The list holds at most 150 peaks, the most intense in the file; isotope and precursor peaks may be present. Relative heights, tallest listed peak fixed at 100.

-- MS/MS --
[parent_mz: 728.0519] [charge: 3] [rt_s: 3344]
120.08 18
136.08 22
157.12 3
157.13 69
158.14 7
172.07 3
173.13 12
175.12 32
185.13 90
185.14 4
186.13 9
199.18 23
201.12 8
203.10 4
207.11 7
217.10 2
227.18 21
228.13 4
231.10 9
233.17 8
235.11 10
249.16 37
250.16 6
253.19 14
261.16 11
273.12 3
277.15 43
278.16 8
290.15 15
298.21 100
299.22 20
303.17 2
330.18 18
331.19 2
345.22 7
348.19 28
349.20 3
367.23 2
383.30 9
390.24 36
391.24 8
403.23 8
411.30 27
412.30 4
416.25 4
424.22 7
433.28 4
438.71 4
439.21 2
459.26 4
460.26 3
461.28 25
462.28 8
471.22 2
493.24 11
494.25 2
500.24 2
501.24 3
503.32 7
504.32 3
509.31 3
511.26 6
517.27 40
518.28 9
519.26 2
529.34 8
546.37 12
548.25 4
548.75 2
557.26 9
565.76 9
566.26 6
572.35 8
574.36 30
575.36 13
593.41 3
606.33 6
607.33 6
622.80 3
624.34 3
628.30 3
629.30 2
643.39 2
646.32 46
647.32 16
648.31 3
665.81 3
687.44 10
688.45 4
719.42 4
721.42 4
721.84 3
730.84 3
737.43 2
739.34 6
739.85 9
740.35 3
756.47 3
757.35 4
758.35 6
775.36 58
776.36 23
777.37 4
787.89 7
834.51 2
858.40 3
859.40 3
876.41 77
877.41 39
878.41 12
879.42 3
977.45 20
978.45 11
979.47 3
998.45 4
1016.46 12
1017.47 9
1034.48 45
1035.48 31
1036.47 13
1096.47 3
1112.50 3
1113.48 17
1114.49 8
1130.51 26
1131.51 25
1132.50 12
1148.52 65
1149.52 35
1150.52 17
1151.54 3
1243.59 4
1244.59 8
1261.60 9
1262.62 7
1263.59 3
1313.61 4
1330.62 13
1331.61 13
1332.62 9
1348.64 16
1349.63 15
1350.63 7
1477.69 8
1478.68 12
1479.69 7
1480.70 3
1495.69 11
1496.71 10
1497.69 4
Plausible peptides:
1) AILLYIFSINGTTEENLDR (99%)
Share of listed intensity explained: 86%
Backbone bonds with an ion: 17 of 18
From protein: Syntaxin-binding protein 3 (STXBP3, O00186)
Protein's organism: Homo sapiens
Measured neutral mass: 2181.134 Da
Peak annotations:
imm F	120.08
imm Y	136.08
a2	157.13
a2 13C	158.14
NG internal	172.07
SI-CO internal	173.13
y1	175.12
b2	185.13
b2 13C	186.13
IL-CO internal	199.18
SI internal	201.12
TT internal	203.10
FS-CO internal	207.11
FS-H2O internal	217.10
IL internal	227.18
IN internal	228.13
TE internal	231.10
IF-CO internal	233.17
FS internal	235.11
LY-CO internal	249.16
LY-CO internal 13C	250.16
IF internal	261.16
y2-NH3	273.12
LY internal	277.15
LY internal 13C	278.16
y2	290.15
b3	298.21
b3 13C	299.22
IFS-H2O internal	330.18
IFS-H2O internal 13C	331.19
IFS internal	348.19
IFS internal 13C	349.20
a4	383.30
LLY internal	390.24
LLY internal 13C	391.24
y3	403.23
b4	411.30
b4 13C	412.30
YIF internal	424.22
y7^2	438.71
IFSI internal	461.28
IFSI internal 13C	462.28
ILLY internal	503.32
ILLY internal 13C	504.32
YIFS internal	511.26
y4	517.27
y4 13C	518.28
a5	546.37
y10-H2O^2	565.76
y10-H2O^2 13C	566.26
b5	574.36
b5 13C	575.36
y11-NH3^2	622.80
y5-H2O	628.30
y5	646.32
y5 13C	647.32
y12-H2O^2	665.81
b6	687.44
b6 13C	688.45
y6-H2O	757.35
y6	775.36
y6 13C	776.36
b7	834.51
y7-H2O	858.40
y7-H2O 13C	859.40
y7	876.41
y7 13C	877.41
y7 13C2	878.41
y7 13C3	879.42
y8	977.45
y8 13C	978.45
y9-H2O	1016.46
y9-H2O 13C	1017.47
y9	1034.48
y9 13C	1035.48
y10-H2O	1130.51
y10-H2O 13C	1131.51
y10	1148.52
y10 13C	1149.52
y10 13C2	1150.52
y11-H2O	1243.59
y11	1261.60
y12-H2O	1330.62
y12-NH3	1331.61
y12-NH3 13C	1332.62
y12	1348.64
y12 13C	1349.63
y12 13C2	1350.63
y13-H2O	1477.69
y13-NH3	1478.68
y13-NH3 13C	1479.69
y13-NH3 13C2	1480.70
y13	1495.69
y13 13C	1496.71

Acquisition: The sample was taken from Homo sapiens. The digestion used trypsin. Fragmentation method: HCD.